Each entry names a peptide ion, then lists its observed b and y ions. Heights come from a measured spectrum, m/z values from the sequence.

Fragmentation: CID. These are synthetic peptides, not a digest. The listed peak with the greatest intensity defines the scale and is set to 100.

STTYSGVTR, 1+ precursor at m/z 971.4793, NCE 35
290.135 <6> <b3>,
375.235 <20> <y3>,
432.257 <75> <y4>,
453.198 <14> <b4>,
519.289 <92> <y5>,
540.230 <8> <b5>,
597.251 <33> <b6>,
682.352 <100> <y6>,
696.320 <65> <b7>,
783.400 <92> <y7>,
797.368 <35> <b8>,
884.447 <37> <y8>

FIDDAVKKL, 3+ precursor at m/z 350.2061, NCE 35
260.197 <1> <y2>,
261.160 <9> <b2>,
279.702 <12> <y5(2+)>,
337.216 <7> <y6(2+)>,
376.187 <2> <b3>,
388.292 <2> <y3>,
395.211 <100> <b7(2+)>,
451.271 <39> <y8(2+)>,
491.214 <2> <b4>

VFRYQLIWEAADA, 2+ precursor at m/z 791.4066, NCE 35
276.119 <2> <y3>,
347.156 <5> <y4>,
403.245 <3> <b3>,
460.771 <2> <b7(2+)>,
476.199 <9> <y5>,
553.811 <5> <b8(2+)>,
566.309 <4> <b4>,
618.332 <22> <b9(2+)>,
653.851 <65> <b10(2+)>,
662.278 <40> <y6>,
668.338 <3> <y11(2+)>,
689.369 <61> <b11(2+)>,
694.367 <9> <b5>,
741.872 <4> <y12(2+)>,
746.883 <100> <b12(2+)>,
775.362 <11> <y7>,
807.451 <11> <b6>,
888.446 <4> <y8>,
920.535 <71> <b7>,
1016.505 <3> <y9>,
1106.615 <25> <b8>,
1179.568 <2> <y10>,
1235.657 <16> <b9>,
1306.694 <6> <b10>,
1377.731 <3> <b11>

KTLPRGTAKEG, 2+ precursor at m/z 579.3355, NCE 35
230.150 <3> <b2>,
281.645 <6> <y6(2+)>,
333.177 <3> <y3>,
343.234 <6> <b3>,
359.696 <3> <y7(2+)>,
404.214 <4> <y4>,
408.222 <6> <y8(2+)>,
413.251 <1> <b8(2+)>,
440.287 <3> <b4>,
464.764 <6> <y9(2+)>,
477.298 <67> <b9(2+)>,
505.262 <9> <y5>,
515.288 <100> <y10(2+)>,
541.819 <87> <b10(2+)>,
562.283 <88> <y6>,
596.388 <8> <b5>,
653.409 <3> <b6>,
718.384 <3> <y7>,
754.457 <5> <b7>,
815.437 <51> <y8>,
825.494 <22> <b8>,
928.521 <18> <y9>,
953.589 <10> <b9>,
1029.569 <35> <y10>

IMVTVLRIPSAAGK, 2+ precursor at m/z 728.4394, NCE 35
245.132 <14> <b2>,
275.171 <12> <y3>,
344.200 <5> <b3>,
346.208 <8> <y4>,
400.243 <2> <y8(2+)>,
433.241 <6> <y5>,
445.248 <7> <b4>,
456.785 <2> <y9(2+)>,
506.319 <6> <y10(2+)>,
512.323 <11> <b9(2+)>,
530.293 <99> <y6>,
544.316 <6> <b5>,
555.839 <2> <b10(2+)>,
556.843 <33> <y11(2+)>,
591.357 <3> <b11(2+)>,
606.377 <79> <y12(2+)>,
626.876 <4> <b12(2+)>,
643.377 <30> <y7>,
655.387 <3> <b13(2+)>,
657.400 <3> <b6>,
671.897 <49> <y13(2+)>,
799.478 <37> <y8>,
813.502 <46> <b7>,
912.562 <77> <y9>,
926.586 <100> <b8>,
1011.631 <29> <y10>,
1023.638 <4> <b9>,
1110.670 <8> <b10>,
1112.679 <47> <y11>,
1181.708 <20> <b11>,
1211.747 <29> <y12>,
1252.745 <42> <b12>,
1309.766 <18> <b13>,
1342.787 <1> <y13>

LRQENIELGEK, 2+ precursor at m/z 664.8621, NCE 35
270.192 <4> <b2>,
276.155 <4> <y2>,
333.177 <28> <y3>,
344.697 <1> <y6(2+)>,
377.714 <2> <b6(2+)>,
398.251 <3> <b3>,
401.719 <2> <y7(2+)>,
442.235 <3> <b7(2+)>,
446.261 <58> <y4>,
466.240 <1> <y8(2+)>,
527.294 <16> <b4>,
575.304 <19> <y5>,
591.809 <6> <b10(2+)>,
608.320 <9> <y10(2+)>,
641.337 <15> <b5>,
688.388 <5> <y6>,
754.421 <26> <b6>,
802.430 <11> <y7>,
883.463 <100> <b7>,
931.473 <5> <y8>,
996.547 <49> <b8>,
1053.569 <26> <b9>,
1059.532 <14> <y9>,
1182.611 <55> <b10>

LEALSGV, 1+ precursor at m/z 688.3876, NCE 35
243.134 <28> <b2>,
262.140 <11> <y3>,
314.171 <83> <b3>,
375.224 <22> <y4>,
427.255 <68> <b4>,
446.261 <40> <y5>,
514.287 <72> <b5>,
571.309 <100> <b6>,
575.304 <2> <y6>

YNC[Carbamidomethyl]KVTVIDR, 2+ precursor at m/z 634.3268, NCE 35
278.114 <11> <b2>,
290.146 <6> <y2>,
403.230 <20> <y3>,
415.758 <2> <y7(2+)>,
438.144 <19> <b3>,
489.758 <1> <b8(2+)>,
495.774 <57> <y8(2+)>,
502.298 <17> <y4>,
547.271 <3> <b9(2+)>,
552.795 <28> <y9(2+)>,
566.239 <10> <b4>,
603.346 <100> <y5>,
665.308 <24> <b5>,
702.414 <72> <y6>,
766.355 <6> <b6>,
830.509 <35> <y7>,
865.424 <9> <b7>,
978.508 <5> <b8>,
990.540 <25> <y8>,
1093.535 <16> <b9>

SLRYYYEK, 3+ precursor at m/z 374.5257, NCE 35
147.113 <4> <y1>,
201.123 <7> <b2>,
220.113 <2> <y3(2+)>,
260.648 <1> <b4(2+)>,
276.155 <3> <y2>,
301.645 <3> <y4(2+)>,
342.179 <11> <b5(2+)>,
357.224 <6> <b3>,
383.176 <1> <y5(2+)>,
423.711 <1> <b6(2+)>,
439.219 <29> <y3>,
461.227 <100> <y6(2+)>,
488.232 <3> <b7(2+)>,
517.769 <21> <y7(2+)>,
520.288 <3> <b4>,
602.282 <3> <y4>,
683.351 <2> <b5>

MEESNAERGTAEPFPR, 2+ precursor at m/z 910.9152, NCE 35
272.172 <2> <y2>,
437.725 <1> <y8(2+)>,
474.198 <2> <b8(2+)>,
502.709 <2> <b9(2+)>,
515.775 <8> <y9(2+)>,
516.293 <86> <y4>,
580.296 <3> <y10(2+)>,
615.815 <4> <y11(2+)>,
645.336 <7> <y5>,
653.272 <2> <b12(2+)>,
662.245 <3> <b6>,
672.836 <2> <y12(2+)>,
716.373 <51> <y6>,
775.333 <2> <b14(2+)>,
780.874 <59> <y14(2+)>,
791.288 <1> <b7>,
817.420 <3> <y7>,
823.859 <2> <b15(2+)>,
845.395 <3> <y15(2+)>,
874.442 <30> <y8>,
947.389 <9> <b8>,
1004.410 <2> <b9>,
1030.543 <3> <y9>,
1105.458 <5> <b10>,
1176.495 <12> <b11>,
1230.623 <1> <y11>,
1305.538 <100> <b12>,
1549.659 <9> <b14>,
1560.740 <1> <y14>,
1646.712 <3> <b15>

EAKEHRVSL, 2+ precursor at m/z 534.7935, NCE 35
201.087 <2> <b2>,
219.134 <5> <y2>,
318.202 <2> <y3>,
329.182 <6> <b3>,
370.706 <3> <y6(2+)>,
376.196 <4> <b6(2+)>,
425.730 <24> <b7(2+)>,
434.754 <72> <y7(2+)>,
458.225 <26> <b4>,
469.246 <88> <b8(2+)>,
470.272 <100> <y8(2+)>,
474.303 <29> <y4>,
595.283 <6> <b5>,
611.362 <79> <y5>,
740.405 <63> <y6>,
751.385 <5> <b6>,
850.453 <3> <b7>,
868.500 <5> <y7>

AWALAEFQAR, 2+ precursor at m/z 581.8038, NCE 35
175.119 <4> <y1>,
246.156 <14> <y2>,
258.124 <40> <b2>,
329.161 <54> <b3>,
374.215 <20> <y3>,
442.245 <41> <b4>,
453.246 <5> <y8(2+)>,
513.282 <43> <b5>,
521.283 <46> <y4>,
546.285 <5> <y9(2+)>,
642.325 <31> <b6>,
650.326 <70> <y5>,
721.363 <100> <y6>,
789.393 <14> <b7>,
834.447 <51> <y7>,
905.484 <74> <y8>,
917.452 <18> <b8>,
988.489 <11> <b9>

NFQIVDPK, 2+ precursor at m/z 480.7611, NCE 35
147.113 <1> <y1>,
244.166 <83> <y2>,
262.119 <32> <b2>,
350.205 <2> <y6(2+)>,
359.193 <55> <y3>,
390.177 <27> <b3>,
423.740 <12> <y7(2+)>,
458.261 <35> <y4>,
503.261 <32> <b4>,
571.345 <39> <y5>,
602.330 <47> <b5>,
699.404 <100> <y6>,
717.357 <71> <b6>,
846.472 <1> <y7>

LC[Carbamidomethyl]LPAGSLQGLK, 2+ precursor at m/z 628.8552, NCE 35
274.122 <23> <b2>,
317.218 <1> <y3>,
387.206 <26> <b3>,
435.756 <2> <y9(2+)>,
492.298 <13> <y10(2+)>,
555.296 <3> <b5>,
558.361 <1> <y5>,
572.313 <3> <y11(2+)>,
612.317 <1> <b6>,
645.393 <1> <y6>,
702.414 <6> <y7>,
773.452 <2> <y8>,
870.504 <100> <y9>,
940.492 <1> <b9>,
983.588 <25> <y10>,
1110.598 <2> <b11>